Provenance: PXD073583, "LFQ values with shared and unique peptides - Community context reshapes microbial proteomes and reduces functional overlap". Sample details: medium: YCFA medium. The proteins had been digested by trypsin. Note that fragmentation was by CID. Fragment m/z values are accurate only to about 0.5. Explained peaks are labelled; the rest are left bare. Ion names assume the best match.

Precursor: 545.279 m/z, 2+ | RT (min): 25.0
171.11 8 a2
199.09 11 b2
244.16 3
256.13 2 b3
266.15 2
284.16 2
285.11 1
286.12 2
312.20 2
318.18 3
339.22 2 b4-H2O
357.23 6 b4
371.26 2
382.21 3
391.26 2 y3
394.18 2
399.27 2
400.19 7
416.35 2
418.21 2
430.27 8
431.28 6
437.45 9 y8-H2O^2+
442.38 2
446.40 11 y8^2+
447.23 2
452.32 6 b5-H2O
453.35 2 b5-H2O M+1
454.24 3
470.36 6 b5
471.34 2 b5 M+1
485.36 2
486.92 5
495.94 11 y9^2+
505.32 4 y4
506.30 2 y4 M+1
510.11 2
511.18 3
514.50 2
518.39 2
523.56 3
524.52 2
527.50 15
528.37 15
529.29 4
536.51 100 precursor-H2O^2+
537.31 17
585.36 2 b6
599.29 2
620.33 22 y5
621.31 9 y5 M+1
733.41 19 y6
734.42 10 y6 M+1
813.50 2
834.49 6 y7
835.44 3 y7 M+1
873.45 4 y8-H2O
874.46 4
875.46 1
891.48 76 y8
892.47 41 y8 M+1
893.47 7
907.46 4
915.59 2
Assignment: VVGTLDNTDR
Assignment confidence: 99%
Molecular formula: C44H76N14O18
Theoretical neutral mass: 1088.5462 Da
Backbone bonds with an ion: 7 of 9
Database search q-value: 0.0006
Protein: CDP-6-deoxy-D-xylo-4-hexulose-3-dehydrase (SAMN02745229_02883, A0A1M6A5B6)
Position in protein: 404-413
Precursor neutral mass: 1088.543 Da
Residues the ladder does not order: T8-R10